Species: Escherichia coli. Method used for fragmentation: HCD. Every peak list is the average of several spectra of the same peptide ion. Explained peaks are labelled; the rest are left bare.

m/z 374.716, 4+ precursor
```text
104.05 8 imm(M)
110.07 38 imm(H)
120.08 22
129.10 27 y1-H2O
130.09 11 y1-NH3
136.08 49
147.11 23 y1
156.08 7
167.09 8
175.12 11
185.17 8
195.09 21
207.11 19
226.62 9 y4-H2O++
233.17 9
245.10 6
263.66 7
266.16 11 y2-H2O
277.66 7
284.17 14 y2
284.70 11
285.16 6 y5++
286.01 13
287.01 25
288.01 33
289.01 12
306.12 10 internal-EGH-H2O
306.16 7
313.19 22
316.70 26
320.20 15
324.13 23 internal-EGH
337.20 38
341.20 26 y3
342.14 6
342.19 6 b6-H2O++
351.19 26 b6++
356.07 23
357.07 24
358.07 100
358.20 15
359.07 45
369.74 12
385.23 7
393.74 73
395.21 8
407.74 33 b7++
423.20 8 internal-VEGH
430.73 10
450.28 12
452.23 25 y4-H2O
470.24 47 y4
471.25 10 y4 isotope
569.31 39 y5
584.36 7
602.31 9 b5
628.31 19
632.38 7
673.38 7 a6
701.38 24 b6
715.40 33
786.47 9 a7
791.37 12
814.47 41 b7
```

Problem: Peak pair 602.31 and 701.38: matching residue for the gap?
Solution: A difference of 99.07 is observed; it matches valine (V), residue mass 99.07.

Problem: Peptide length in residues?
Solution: Residue count: 13.

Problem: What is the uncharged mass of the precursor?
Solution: First m/z − 1.00728, then × 4: 1494.835 Da.

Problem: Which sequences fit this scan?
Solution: RKGEMVLIVEGHK, probability 99%

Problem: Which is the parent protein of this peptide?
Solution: Ribosomal RNA small subunit methyltransferase I (rsmI, P67087), residues 224 to 236.

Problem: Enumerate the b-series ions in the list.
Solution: b5, b6 and b7.

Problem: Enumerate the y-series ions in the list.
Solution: y1, y2, y3, y4 and y5.

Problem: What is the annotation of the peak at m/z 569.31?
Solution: The peak at m/z 569.31 is assigned to y5, which represents the last 5 residues (VEGHK), charge 1+.